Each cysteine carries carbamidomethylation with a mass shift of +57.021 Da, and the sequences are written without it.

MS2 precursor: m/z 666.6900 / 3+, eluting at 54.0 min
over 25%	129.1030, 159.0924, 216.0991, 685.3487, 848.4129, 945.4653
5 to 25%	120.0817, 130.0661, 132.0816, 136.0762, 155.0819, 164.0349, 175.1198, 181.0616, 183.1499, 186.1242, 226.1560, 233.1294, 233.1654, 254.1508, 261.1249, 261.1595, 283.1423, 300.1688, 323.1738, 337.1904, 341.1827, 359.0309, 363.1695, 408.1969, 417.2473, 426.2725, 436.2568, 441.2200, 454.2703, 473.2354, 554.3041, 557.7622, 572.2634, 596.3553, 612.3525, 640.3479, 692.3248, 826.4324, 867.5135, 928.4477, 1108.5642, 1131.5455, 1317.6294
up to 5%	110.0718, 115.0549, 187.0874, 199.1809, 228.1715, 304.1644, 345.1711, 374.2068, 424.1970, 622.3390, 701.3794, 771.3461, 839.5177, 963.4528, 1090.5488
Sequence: KVPGVSLWWPYLMHER (very strong, 99%)
Modified residues: none
Elemental formula: C96H140N24O21S
Explained intensity: 56%
Cleavages seen: 10 of 15
Order not fixed by the main ion series: K1-V2, P3-L7
Peak annotations: [(110.0718, "imm(H)"), (136.0762, "imm(Y)"), (155.0819, "int PG"), (159.0924, "imm(W)"), (175.1198, "y1"), (228.1715, "b2"), (233.1294, "int PY-CO"), (254.1508, "int VPG"), (261.1249, "int PY"), (304.1644, "y2"), (341.1827, "int PGVS"), (374.2068, "int PYL"), (408.1969, "int YLM"), (424.1970, "y3-NH3"), (441.2200, "y3"), (454.2703, "int PGVSL"), (473.2354, "y7(2+)"), (557.7622, "y8-NH3(2+)"), (572.2634, "y4"), (640.3479, "int PGVSLW"), (685.3487, "y5"), (839.5177, "a8"), (848.4129, "y6"), (867.5135, "b8"), (928.4477, "y7-NH3"), (945.4653, "y7"), (1131.5455, "y8"), (1317.6294, "y9")]

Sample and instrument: Sample organism: Homo sapiens. Peptides were fragmented with HCD.